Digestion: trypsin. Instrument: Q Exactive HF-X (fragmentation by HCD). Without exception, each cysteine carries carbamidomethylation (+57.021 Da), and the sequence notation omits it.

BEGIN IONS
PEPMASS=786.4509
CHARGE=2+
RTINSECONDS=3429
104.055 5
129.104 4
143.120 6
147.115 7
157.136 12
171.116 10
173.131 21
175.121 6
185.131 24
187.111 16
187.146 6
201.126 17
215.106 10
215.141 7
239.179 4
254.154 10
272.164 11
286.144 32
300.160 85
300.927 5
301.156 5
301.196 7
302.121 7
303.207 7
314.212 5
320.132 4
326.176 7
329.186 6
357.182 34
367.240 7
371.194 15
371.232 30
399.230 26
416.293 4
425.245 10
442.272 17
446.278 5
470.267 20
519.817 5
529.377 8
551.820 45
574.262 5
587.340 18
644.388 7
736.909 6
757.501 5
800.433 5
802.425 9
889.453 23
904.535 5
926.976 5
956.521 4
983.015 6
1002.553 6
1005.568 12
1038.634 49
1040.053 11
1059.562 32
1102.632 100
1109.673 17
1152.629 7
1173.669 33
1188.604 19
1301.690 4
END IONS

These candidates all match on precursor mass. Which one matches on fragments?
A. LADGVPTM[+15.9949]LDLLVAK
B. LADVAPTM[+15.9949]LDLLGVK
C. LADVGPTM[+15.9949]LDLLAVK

B: LADVAPTM[+15.9949]LDLLGVK.

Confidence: secure, 99%
Identified fragments:
104.055 immonium M
129.104 y1-H2O
143.120 int VA-CO
147.115 y1
157.136 a2
171.116 int VA
185.131 b2
187.111 int DV-CO
215.106 int DV
272.164 a3
286.144 int ADV
300.160 b3
303.207 y3
357.182 int ADVA
371.232 a4
399.230 b4
416.293 y4
442.272 a5
470.267 b5
519.817 y10-CH4SO++
529.377 y5
551.820 y10++
574.262 int PTM[+15.9949]LD
587.340 y11++
904.535 y8
1038.634 y10-CH4SO
1102.632 y10
1109.673 y11-CH4SO
1173.669 y11